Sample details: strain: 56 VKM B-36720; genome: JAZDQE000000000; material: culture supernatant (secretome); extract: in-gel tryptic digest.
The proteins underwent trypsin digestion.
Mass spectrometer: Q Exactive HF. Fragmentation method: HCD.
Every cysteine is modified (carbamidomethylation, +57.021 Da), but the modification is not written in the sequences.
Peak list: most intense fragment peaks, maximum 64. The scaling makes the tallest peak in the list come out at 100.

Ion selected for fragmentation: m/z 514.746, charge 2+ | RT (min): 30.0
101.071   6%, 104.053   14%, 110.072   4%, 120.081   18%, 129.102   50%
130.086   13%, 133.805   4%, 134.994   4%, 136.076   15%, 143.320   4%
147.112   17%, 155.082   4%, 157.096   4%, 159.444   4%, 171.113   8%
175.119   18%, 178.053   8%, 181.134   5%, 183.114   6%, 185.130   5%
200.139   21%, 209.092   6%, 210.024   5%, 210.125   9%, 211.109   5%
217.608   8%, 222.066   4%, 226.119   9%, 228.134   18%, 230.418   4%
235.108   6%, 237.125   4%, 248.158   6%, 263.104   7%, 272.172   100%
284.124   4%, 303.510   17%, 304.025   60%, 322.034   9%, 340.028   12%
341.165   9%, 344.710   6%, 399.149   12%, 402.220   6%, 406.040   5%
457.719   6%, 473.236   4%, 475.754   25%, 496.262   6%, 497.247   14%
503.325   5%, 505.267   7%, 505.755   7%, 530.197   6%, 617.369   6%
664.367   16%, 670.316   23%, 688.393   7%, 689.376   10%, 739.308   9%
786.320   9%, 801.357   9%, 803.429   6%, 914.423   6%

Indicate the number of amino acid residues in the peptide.
The peptide is 9 residues long.

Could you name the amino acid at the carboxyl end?
R, arginine.

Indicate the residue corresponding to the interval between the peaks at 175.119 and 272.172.
Gap: 97.053 | Match: proline (P) | Residue mass: 97.053

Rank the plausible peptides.
#1 QVMPGEDPR, probability 0.90

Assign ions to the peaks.
a1 101.071
Imm-M 104.053
y1 175.119
a2 200.139
b2-H2O 210.125
b2-NH3 211.109
b2 228.134
y2 272.172
internal PGE 284.124
b3-H2O 341.165
internal PGED 399.149
y6 670.316
b7-H2O 739.308
y7 801.357